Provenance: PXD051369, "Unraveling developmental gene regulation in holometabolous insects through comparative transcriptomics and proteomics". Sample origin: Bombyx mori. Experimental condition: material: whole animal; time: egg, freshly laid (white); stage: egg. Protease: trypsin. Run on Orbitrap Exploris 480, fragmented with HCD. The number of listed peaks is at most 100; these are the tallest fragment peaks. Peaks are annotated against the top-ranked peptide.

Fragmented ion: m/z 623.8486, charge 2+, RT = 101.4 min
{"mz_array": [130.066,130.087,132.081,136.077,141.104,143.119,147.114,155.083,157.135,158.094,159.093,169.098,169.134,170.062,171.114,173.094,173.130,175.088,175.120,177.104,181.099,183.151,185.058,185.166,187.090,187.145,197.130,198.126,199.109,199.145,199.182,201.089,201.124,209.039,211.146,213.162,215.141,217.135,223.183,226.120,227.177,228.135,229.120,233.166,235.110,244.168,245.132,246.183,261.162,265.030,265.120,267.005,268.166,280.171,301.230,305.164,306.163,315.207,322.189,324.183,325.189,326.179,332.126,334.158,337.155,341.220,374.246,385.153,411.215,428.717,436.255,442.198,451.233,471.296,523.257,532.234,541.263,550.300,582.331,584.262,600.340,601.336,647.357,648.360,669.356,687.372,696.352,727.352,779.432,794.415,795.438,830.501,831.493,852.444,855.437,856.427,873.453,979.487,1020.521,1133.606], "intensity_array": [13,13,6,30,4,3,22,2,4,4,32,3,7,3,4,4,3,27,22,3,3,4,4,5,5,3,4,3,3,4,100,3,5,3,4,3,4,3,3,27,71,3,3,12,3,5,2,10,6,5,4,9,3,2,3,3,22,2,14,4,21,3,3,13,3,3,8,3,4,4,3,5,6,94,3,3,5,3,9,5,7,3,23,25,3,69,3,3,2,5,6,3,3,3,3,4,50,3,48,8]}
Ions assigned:
m/z 130.087: y(1)-NH3
m/z 147.114: y(1)
m/z 159.093: immonium W
m/z 198.126: internal-PQ-CO
m/z 199.182: a(2)
m/z 226.120: internal-PQ
m/z 227.177: b(2)
m/z 228.135: internal-QV
m/z 233.166: internal-LF-CO
m/z 246.183: y(2)
m/z 261.162: internal-LF
m/z 306.163: internal-FW-CO
m/z 325.189: internal-PQV
m/z 334.158: internal-FW
m/z 374.246: b(3)
m/z 428.717: y(7)-NH3^2
m/z 442.198: internal-SEPQ
m/z 471.296: y(4)
m/z 582.331: y(5)-H2O
m/z 600.340: y(5)
m/z 647.357: b(5)
m/z 669.356: y(6)-H2O
m/z 687.372: y(6)
m/z 856.427: y(7)-NH3
m/z 873.453: b(7)
m/z 1020.521: y(8)
m/z 1133.606: y(9)
Hits:
* ILFWSEPQVK (99%)
Mods: none
Molecular formula: C61H91N13O15
Precursor mass error: +5.5 ppm
Matched intensity: 65%
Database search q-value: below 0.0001
Observed mass: 1245.683 Da